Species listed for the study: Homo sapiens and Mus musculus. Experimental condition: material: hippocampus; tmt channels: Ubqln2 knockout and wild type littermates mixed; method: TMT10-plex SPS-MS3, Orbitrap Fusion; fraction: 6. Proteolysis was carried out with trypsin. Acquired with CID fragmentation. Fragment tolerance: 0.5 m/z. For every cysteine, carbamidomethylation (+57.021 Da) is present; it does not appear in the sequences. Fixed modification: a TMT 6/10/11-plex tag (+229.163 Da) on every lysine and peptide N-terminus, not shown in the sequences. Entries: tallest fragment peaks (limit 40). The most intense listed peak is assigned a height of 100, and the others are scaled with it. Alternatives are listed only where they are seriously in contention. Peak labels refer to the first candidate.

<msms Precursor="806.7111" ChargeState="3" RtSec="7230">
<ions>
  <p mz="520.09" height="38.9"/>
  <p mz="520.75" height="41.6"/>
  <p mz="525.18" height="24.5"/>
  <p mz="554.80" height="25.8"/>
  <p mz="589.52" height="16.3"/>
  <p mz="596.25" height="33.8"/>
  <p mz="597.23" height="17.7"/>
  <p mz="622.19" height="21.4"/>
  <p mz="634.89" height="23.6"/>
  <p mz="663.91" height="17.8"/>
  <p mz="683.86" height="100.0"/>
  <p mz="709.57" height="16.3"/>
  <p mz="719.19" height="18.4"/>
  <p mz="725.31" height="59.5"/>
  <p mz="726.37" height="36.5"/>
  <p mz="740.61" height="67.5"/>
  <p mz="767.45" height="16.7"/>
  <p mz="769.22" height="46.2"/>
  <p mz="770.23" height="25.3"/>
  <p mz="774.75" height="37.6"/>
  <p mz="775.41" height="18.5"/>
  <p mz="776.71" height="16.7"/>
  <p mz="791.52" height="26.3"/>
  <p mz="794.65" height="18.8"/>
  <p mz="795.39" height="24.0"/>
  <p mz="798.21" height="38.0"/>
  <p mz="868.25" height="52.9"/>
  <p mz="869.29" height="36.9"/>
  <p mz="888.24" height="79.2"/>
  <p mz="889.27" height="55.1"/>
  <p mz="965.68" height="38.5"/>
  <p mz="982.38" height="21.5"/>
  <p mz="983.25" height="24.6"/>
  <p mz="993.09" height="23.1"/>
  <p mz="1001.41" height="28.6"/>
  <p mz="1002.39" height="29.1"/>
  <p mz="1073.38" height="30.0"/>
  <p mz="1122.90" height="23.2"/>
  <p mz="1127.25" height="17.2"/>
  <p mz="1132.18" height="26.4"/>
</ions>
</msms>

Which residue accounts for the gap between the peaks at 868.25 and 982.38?
gap=114.13; residue=asparagine (N); residue mass=114.04

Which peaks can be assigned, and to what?
  525.18 y4+
  596.25 y5+
  725.31 y6+
  888.24 y7+
  1001.41 y8+
  719.19 y12++
  622.19 b3+
  769.22 b4+
  868.25 b5+
  982.38 b6+
  1073.38 b16++
  1122.90 b17++
  634.89 b9-H2O++
  597.23 y5+ iso1
  726.37 y6+ iso1
  770.23 b4+ iso1
  869.29 b5+ iso1
  889.27 y7+ iso1

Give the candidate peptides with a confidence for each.
DYNFVNGSCMLYEANHVR
Assignment confidence: firm, 99%

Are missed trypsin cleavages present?
No.

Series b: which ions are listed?
b3, b4, b5, b6, b16 and b17.

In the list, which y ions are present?
y4, y5, y6, y7, y8 and y12.

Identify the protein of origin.
Trans-1,2-dihydrobenzene-1,2-diol dehydrogenase (Dhdh, Q9DBB8, Mus musculus), residues 275 to 292 (not unique: other genes encoding it, 1).